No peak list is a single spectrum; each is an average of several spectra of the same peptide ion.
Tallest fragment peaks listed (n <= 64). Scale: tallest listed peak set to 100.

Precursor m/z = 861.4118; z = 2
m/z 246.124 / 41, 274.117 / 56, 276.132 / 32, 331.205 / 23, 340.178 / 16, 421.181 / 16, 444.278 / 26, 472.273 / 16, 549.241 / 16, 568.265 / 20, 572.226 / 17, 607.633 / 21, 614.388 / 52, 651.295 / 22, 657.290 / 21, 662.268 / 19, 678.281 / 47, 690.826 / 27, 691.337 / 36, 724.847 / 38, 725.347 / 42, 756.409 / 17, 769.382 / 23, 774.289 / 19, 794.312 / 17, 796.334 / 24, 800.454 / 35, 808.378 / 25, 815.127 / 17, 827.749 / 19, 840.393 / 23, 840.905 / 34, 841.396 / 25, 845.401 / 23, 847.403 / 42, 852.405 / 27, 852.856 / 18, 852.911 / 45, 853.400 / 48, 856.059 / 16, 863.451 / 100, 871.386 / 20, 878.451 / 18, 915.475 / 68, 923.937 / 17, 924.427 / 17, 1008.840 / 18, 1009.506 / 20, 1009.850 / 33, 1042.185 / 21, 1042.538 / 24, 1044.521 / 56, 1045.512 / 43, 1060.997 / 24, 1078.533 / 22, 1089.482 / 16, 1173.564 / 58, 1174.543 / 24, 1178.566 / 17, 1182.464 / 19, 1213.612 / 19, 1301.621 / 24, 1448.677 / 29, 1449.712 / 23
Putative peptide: C[Carbamidomethyl]IFQEEDGEGILGVR [99%]
Mods: carbamidomethylation on C1
Share of listed intensity explained: 44%
Backbone bonds with an ion: 9 of 14
Peak annotations:
m/z 246.124 / 41 a(2)+, 274.117 / 56 b(2)+, 276.132 / 32 unknown, 331.205 / 23 y(3)+, 340.178 / 16 unknown, 421.181 / 16 b(3)+, 444.278 / 26 y(4)+, 472.273 / 16 unknown, 549.241 / 16 b(4)+, 568.265 / 20 unknown, 572.226 / 17 unknown, 607.633 / 21 unknown, 614.388 / 52 y(6)+, 651.295 / 22 y(12)++, 657.290 / 21 unknown, 662.268 / 19 unknown, 678.281 / 47 b(5)+, 690.826 / 27 unknown, 691.337 / 36 unknown, 724.847 / 38 y(13)++, 725.347 / 42 y(13)++ 13C, 756.409 / 17 unknown, 769.382 / 23 unknown, 774.289 / 19 unknown, 794.312 / 17 unknown, 796.334 / 24 unknown, 800.454 / 35 y(8)+, 808.378 / 25 unknown, 815.127 / 17 unknown, 827.749 / 19 unknown, 840.393 / 23 unknown, 840.905 / 34 unknown, 841.396 / 25 unknown, 845.401 / 23 unknown, 847.403 / 42 unknown, 852.405 / 27 precursor-H2O++, 852.856 / 18 unknown, 852.911 / 45 precursor-H2O++ 13C, 853.400 / 48 precursor-H2O++ 13C2, 856.059 / 16 unknown, 863.451 / 100 unknown, 871.386 / 20 unknown, 878.451 / 18 unknown, 915.475 / 68 y(9)+, 923.937 / 17 unknown, 924.427 / 17 unknown, 1008.840 / 18 unknown, 1009.506 / 20 unknown, 1009.850 / 33 unknown, 1042.185 / 21 unknown, 1042.538 / 24 unknown, 1044.521 / 56 y(10)+, 1045.512 / 43 y(10)+ 13C, 1060.997 / 24 unknown, 1078.533 / 22 unknown, 1089.482 / 16 unknown, 1173.564 / 58 y(11)+, 1174.543 / 24 unknown, 1178.566 / 17 unknown, 1182.464 / 19 unknown, 1213.612 / 19 unknown, 1301.621 / 24 y(12)+, 1448.677 / 29 y(13)+, 1449.712 / 23 unknown

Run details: The sample under study is from Zea mays. Fragmentation | CID.